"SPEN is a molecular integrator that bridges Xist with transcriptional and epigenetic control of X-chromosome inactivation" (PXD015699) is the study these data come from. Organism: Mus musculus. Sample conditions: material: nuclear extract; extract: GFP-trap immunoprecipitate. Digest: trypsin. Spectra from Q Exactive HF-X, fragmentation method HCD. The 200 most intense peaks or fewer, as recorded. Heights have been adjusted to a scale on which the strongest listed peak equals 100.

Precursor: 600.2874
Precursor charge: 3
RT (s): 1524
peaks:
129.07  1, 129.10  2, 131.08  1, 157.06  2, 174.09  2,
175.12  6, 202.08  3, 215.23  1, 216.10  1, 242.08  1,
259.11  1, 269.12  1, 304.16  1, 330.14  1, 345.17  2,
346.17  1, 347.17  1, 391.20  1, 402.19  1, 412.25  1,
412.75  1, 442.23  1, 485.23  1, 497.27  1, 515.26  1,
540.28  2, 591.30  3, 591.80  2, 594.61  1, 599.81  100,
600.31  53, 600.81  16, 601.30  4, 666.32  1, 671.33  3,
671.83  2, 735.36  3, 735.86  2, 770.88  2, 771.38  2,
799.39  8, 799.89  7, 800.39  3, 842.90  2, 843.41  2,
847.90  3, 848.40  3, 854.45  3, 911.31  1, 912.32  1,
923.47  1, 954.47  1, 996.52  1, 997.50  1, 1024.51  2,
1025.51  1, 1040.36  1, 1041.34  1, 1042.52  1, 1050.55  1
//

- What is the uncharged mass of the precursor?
  With 1.00728 as the proton mass, (m/z − 1.00728) × 3 = 1797.840 Da.

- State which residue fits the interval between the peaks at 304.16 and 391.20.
  The separation is 87.04, consistent with serine (S) at residue mass 87.03.

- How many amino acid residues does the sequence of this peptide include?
  Peptide length = 15 residues.

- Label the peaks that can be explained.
  - 129.07: internal-GA
- 174.09: a2
- 175.12: y1
- 202.08: b2
- 216.10: internal-SGA
- 242.08: b3-NH3
- 259.11: b3
- 304.16: y2
- 330.14: b4
- 391.20: y3
- 540.28: y8 2+
- 594.61: precursor-NH3 3+
- 666.32: y5
- 671.33: y10 2+
- 671.83: y10 2+ M+1
- 735.36: y11 2+
- 735.86: y11 2+ M+1
- 770.88: y12 2+
- 771.38: y12 2+ M+1
- 799.39: y13 2+
- 799.89: y13 2+ M+1
- 800.39: y13 2+ M+2
- 842.90: y14 2+
- 843.41: y14 2+ M+1
- 923.47: y7

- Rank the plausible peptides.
  NSGAQFDRKEQFSER
Match probability: 0.99
Also possible: none found

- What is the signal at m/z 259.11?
  m/z: 259.11 | Ion: b3 | Description: the first 3 residues (NSG), charge 1+

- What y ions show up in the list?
  y1, y2, y3, y5, y7, y8, y10, y11, y12, y13 and y14.

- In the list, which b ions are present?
  b2, b3 and b4.

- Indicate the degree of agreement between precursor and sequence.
  +0.5 ppm, based on a calculated m/z of 600.2871.